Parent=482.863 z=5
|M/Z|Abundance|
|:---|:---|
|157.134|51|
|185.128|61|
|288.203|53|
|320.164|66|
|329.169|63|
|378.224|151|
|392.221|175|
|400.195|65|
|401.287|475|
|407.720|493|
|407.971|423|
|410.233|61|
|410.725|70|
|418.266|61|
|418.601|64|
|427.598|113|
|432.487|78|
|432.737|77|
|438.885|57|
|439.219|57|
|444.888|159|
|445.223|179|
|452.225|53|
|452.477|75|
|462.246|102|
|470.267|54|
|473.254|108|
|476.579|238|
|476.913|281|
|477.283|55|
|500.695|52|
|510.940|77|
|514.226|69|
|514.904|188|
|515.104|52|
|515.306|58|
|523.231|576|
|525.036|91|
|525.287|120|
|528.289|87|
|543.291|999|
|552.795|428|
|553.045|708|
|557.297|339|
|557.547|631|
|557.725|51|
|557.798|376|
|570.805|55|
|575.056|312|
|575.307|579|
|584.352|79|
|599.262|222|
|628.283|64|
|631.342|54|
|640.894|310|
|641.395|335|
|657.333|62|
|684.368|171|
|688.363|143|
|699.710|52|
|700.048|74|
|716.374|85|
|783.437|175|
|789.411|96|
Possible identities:
1. LAENAGKVPVGSNPRAM(ox)KNAEKL | 90%
Mods: oxidation on M17
Molecular formula: C102H176N32O33S
Monoisotopic mass: 2409.2798 Da
Share of listed intensity explained: 19%
Backbone bonds with an ion: 6 of 22
Taxon: Chlamydomonas reinhardtii
Observed mass: 2409.279 Da
Assignments:
543.29,y15 3+
557.30,y5-NH3
783.44,b8
392.22,b8 2+
684.37,b7
716.37,y13 2+
510.94,y14 3+
700.05,y20 3+ iso1
185.13,b2
699.71,y20 3+
157.13,a2

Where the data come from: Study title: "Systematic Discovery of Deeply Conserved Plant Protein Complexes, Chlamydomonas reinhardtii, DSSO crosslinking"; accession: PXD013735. The sample is from Chlamydomonas reinhardtii. Native lysate fractionated on BioSep SEC-s-4000; fractions crosslinked with 0.5 mM DSSO for 1 h, ultrafiltered, reduced/alkylated, digested with trypsin or chymotrypsin, C18 desalted; Orbitrap Fusion Lumos, 135 min data-dependent MS2 (CID) and MS3 (HCD) crosslink method. Sample details: run type: fraction series; strain: UTEX 90; material: whole-cell native extract; treatment: DSSO crosslinking (0.5 mM, 1 hour); extract: size exclusion chromatography fraction of native extract; fraction: SEC fraction 14. Digestion protease: chymotrypsin. The measurements used Orbitrap Fusion Lumos as the mass spectrometer and CID for fragmentation.